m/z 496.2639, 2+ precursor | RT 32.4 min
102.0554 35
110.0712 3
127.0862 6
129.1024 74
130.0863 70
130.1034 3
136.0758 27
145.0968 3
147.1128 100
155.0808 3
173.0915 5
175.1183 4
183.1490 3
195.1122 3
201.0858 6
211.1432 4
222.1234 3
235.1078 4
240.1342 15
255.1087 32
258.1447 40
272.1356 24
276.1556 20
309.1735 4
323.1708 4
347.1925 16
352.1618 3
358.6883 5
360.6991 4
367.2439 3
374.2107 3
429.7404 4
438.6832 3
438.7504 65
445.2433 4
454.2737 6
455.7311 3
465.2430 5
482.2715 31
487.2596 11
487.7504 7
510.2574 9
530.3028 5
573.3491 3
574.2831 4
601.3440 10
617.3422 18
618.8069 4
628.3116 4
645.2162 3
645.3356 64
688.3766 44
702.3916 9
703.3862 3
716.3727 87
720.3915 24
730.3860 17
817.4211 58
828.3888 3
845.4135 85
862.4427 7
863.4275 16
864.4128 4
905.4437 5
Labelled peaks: 147.1128 = y1 +K, 276.1556 = y2 +E, 347.1925 = y3 +A, 510.2574 = y4 +Y, 720.3915 = y6 +PL, 360.6991 = y6(2+), 438.7504 = y7(2+) +R, 272.1356 = b2 +DR, 482.2715 = b4 +PL, 645.3356 = b5 +Y, 323.1708 = b5(2+), 716.3727 = b6 +A, 358.6883 = b6(2+), 845.4135 = b7 +E, 129.1024 = y1-18, 130.0863 = y1-17, 258.1447 = y2-18, 429.7404 = y7-18(2+), 255.1087 = b2-17, 352.1618 = b3-17, 465.2430 = b4-17, 628.3116 = b5-17, 828.3888 = b7-17, 454.2737 = a4, 617.3422 = a5, 688.3766 = a6, 817.4211 = a7, 487.2596 = parent-18(2+), 487.7504 = parent-17(2+), 173.0915 = int(AE-28), 183.1490 = int(PL-28), 201.0858 = int(AE), 211.1432 = int(PL), 235.1078 = int(YA), 367.2439 = int(RPL), 445.2433 = int(PLYA), 574.2831 = int(PLYAE), 102.0554 = imm(E), 136.0758 = imm(Y)
Ranking:
1) DRPLYAEK: 0.99
Modified residues: none | Chemical formula: C44H70N12O14 | Monoisotopic mass: 990.5134 Da | Share of listed intensity explained: 88% | Cleavages seen: 6 of 7 | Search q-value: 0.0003 | Source protein: Phosphoribosylaminoimidazole carboxylase (ADE2, Q92210) | Location: 177-184 | Neutral mass: 990.513 Da

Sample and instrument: enzyme=trypsin. Fragmentation = HCD.